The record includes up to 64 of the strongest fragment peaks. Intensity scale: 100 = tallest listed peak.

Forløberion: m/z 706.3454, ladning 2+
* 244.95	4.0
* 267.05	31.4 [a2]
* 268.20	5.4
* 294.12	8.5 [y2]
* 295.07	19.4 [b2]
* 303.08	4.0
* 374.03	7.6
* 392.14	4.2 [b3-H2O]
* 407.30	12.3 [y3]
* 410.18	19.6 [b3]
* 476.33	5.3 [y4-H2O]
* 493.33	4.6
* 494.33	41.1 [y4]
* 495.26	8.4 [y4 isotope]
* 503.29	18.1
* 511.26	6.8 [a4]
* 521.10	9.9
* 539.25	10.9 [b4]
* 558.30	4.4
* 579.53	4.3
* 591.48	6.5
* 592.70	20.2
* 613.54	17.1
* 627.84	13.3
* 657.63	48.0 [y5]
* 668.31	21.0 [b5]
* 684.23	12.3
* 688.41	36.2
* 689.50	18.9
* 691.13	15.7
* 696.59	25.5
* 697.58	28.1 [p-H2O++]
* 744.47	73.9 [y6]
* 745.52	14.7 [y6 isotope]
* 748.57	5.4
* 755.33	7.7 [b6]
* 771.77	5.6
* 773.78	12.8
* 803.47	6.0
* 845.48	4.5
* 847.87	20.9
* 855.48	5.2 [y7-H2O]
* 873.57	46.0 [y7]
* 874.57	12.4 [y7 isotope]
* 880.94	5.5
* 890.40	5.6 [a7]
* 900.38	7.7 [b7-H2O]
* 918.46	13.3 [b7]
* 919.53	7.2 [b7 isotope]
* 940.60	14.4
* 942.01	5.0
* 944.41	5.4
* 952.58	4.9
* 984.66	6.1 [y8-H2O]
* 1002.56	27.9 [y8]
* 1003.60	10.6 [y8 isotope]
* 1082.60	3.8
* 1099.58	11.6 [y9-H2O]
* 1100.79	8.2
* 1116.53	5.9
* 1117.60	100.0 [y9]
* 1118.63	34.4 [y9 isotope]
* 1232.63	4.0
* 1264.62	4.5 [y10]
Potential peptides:
1. FFDEESYSLLR[Label:13C(6)]: firm
Modifications: a heavy SILAC label on R11; Molecular formula: C59[13C]6H92N14O21; Monoisotopic mass: 1410.6763 Da; Precursor error: -0.0 ppm; Cleavages seen: 9 of 10; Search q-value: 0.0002; Protein's organism: Homo sapiens; Order taken from the database: L10-R11

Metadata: The sample analysed here came from Homo sapiens. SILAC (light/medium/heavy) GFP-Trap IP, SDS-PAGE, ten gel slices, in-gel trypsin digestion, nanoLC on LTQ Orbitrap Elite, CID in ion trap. Conditions of this sample: strain: Flp-In T-REx 293; material: cells; time: 3 h induction. Peptides were generated by digestion with trypsin. Data acquired on LTQ Orbitrap Elite. Fragment tolerance: 0.5 m/z.